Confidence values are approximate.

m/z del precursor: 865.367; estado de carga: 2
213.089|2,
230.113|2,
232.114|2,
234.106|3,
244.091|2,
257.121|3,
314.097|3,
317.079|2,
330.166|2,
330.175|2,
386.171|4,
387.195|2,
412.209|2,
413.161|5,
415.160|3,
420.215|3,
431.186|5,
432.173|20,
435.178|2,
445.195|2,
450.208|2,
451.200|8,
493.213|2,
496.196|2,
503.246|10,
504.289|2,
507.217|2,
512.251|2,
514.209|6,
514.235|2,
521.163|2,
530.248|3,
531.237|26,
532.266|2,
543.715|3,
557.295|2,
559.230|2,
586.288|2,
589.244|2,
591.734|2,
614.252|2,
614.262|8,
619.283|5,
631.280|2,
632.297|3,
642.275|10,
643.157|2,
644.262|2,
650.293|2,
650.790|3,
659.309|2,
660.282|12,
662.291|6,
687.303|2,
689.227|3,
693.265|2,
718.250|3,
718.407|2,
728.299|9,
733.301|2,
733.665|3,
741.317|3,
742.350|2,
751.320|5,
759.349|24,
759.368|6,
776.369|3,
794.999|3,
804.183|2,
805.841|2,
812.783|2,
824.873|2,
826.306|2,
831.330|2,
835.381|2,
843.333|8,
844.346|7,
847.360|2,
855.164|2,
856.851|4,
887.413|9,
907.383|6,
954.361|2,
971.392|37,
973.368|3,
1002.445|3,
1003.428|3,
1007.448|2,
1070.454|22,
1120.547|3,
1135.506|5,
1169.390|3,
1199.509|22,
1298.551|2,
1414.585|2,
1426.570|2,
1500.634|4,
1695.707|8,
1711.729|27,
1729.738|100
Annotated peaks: prec = 1729.738; y7 = 971.392; b5 = 531.237; b7 = 759.349; y8 = 1070.454; y9 = 1199.509; b4 = 432.173; b6 = 660.282; b6-H2O = 642.275; a5 = 503.246; y5 = 728.299; b8 = 887.413; y3 = 451.200; y4 = 614.262; y6 = 843.333; b5-NH3 = 514.209; y9-CH4SO = 1135.506; y12 = 1500.634; prec-NH3^2 = 856.851; b9 = 1002.445; y10 = 1298.551; y13-H2O^2 = 805.841; y6-NH3 = 826.306; b2-NH3 = 213.089; b12 = 1426.570; b2 = 230.113; QD internal = 244.091; y7-NH3 = 954.361; y9-NH3^2 = 591.734
Leading candidate: TQSDVEVQDNYM(+15.99)ER
P(correct): 99%
Calculated mass: 1728.7261 Da | Intensity explained: 62% | Species: Caulobacter vibrioides | Observed mass: 1728.719 Da | Residues the ladder does not order: T1-Q2, S3-D4, E13-R14

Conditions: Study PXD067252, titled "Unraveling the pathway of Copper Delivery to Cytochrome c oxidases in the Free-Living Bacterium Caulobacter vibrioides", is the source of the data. organism=Caulobacter vibrioides NA1000. Conditions of this sample: strain: NA1000; material: whole cells. The peptides result from digestion with trypsin. The mass spectrometer used for acquisition was timsTOF Pro.